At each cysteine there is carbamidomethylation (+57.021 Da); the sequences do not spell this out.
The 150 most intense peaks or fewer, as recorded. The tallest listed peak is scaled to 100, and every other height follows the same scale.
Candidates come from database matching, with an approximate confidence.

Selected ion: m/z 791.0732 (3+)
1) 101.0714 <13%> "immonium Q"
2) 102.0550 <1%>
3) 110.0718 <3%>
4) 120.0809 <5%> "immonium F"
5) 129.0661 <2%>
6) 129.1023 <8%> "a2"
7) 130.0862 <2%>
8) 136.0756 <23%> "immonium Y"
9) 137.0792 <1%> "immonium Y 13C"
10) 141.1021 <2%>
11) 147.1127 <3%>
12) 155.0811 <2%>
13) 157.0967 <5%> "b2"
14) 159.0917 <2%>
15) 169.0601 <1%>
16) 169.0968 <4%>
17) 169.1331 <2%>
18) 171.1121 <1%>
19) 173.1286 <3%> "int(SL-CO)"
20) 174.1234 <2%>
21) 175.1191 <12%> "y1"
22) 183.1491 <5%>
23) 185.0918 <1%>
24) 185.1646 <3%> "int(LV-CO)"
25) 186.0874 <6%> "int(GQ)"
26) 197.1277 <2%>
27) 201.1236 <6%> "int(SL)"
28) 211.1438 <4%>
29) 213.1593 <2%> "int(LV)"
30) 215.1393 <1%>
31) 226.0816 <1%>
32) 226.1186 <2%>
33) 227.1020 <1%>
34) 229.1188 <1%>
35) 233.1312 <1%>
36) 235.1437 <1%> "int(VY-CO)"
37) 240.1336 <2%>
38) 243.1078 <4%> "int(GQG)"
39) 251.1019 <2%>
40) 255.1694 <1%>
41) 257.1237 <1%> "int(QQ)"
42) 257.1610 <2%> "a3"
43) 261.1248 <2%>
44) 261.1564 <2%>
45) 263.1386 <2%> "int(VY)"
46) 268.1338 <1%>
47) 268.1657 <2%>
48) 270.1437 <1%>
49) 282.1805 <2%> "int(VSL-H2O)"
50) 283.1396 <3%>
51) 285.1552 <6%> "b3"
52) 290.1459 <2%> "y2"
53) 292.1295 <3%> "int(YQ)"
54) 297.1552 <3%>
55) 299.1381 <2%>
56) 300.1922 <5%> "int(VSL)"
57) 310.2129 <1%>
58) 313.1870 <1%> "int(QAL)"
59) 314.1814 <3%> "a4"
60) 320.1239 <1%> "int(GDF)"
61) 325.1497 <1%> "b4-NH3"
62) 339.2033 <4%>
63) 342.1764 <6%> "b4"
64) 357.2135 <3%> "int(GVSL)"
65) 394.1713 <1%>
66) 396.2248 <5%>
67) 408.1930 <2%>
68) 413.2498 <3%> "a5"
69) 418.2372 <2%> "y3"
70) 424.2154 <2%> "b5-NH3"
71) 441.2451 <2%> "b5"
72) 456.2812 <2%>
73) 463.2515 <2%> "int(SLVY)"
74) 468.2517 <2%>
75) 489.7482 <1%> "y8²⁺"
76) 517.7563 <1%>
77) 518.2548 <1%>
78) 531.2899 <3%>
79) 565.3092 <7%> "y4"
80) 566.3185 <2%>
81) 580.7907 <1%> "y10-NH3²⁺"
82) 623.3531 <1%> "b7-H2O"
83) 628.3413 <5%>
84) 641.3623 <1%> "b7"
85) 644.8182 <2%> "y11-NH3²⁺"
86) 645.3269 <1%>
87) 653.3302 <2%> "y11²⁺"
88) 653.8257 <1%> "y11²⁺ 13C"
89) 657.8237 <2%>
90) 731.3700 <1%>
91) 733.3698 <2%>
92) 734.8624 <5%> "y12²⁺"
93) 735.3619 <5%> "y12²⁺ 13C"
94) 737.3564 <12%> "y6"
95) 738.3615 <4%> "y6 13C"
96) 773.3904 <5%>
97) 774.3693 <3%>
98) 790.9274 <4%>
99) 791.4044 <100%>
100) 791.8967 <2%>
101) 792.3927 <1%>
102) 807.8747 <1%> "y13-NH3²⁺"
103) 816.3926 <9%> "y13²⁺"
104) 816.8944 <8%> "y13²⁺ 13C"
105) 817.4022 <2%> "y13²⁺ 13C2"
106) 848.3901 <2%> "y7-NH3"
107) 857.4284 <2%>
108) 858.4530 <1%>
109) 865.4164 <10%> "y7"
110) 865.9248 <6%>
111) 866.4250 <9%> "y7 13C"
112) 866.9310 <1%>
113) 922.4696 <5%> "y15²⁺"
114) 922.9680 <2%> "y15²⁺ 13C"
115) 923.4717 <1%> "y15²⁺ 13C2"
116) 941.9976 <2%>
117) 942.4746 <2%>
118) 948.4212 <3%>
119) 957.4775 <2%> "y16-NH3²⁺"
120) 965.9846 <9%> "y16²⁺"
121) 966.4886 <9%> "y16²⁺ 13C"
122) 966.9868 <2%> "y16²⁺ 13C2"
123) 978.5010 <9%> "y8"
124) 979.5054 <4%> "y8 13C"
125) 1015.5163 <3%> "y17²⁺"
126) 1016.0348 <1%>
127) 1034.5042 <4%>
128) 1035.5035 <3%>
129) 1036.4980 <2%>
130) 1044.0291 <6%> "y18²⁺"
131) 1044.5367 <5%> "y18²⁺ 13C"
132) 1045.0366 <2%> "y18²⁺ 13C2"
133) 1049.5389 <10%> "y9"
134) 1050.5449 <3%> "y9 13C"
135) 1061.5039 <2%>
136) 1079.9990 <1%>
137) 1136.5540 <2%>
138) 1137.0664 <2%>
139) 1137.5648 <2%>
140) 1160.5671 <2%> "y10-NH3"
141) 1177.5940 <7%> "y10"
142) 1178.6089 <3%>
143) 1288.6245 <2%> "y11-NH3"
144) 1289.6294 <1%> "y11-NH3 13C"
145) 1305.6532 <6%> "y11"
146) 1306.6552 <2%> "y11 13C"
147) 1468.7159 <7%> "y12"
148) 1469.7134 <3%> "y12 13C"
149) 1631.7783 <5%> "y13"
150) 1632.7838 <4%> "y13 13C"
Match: VGQGVSLVYYQQALQGDFKDR - secure, 99%
Calculated mass: 2370.1968 Da
Precursor mass error: +0.4 ppm
Bonds covered: 18 of 20
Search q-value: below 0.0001
Source protein: Junctional adhesion molecule B (Jam2, Q9JI59)
Residues the ladder does not order: V1-G2, G16-D17

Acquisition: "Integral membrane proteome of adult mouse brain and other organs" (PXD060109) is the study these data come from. The sample comes from Mus musculus. The sample: genotype: wild type; material: heart; extract: integral membrane fraction (carbonate-extracted); time: adult. The peptides result from digestion with trypsin.